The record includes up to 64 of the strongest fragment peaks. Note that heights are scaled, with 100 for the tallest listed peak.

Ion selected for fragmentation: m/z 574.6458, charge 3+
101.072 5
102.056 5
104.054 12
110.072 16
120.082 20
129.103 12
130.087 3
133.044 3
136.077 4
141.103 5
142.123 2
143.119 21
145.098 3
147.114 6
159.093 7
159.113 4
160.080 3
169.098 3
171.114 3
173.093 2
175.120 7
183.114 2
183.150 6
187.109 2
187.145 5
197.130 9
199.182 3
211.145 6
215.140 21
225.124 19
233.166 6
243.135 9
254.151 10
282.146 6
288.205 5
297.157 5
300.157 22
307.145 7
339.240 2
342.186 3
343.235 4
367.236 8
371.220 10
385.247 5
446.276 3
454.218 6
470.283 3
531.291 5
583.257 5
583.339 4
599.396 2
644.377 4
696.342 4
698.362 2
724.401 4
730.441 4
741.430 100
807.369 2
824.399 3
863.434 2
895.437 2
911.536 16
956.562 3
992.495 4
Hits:
  FIKPIMPAQIEFC[Carbamidomethyl]K: very high
Modifications: carbamidomethylation on C13 | Calculated monoisotopic mass: 1720.9045 Da | Precursor error: +6.4 ppm | Explained intensity: 22% | Backbone bonds with an ion: 9 of 13 | Protein: Hmx1p (HMX1, Q5AB97) | Species: Candida albicans | Observed mass: 1720.916 Da
Fragment annotation: 147.114 is y1, 307.145 is y2, 454.218 is y3, 583.257 is y4, 696.342 is y5, 824.399 is y6, 895.437 is y7, 992.495 is y8, 599.396 is b5, 730.441 is b6, 129.103 is y1-H2O, 130.087 is y1-NH3, 807.369 is y6-NH3, 233.166 is a2, 101.072 is imm Q, 102.056 is imm E, 104.054 is imm M, 120.082 is imm F, 133.044 is imm C(cam)

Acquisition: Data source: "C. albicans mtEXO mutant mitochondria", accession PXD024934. Organism: Candida albicans. Conditions of this sample: material: isolated mitochondria; extract: FASP trypsin digest. The proteins underwent trypsin digestion. The fragmentation method was HCD, and the measurements were made on LTQ Orbitrap Elite.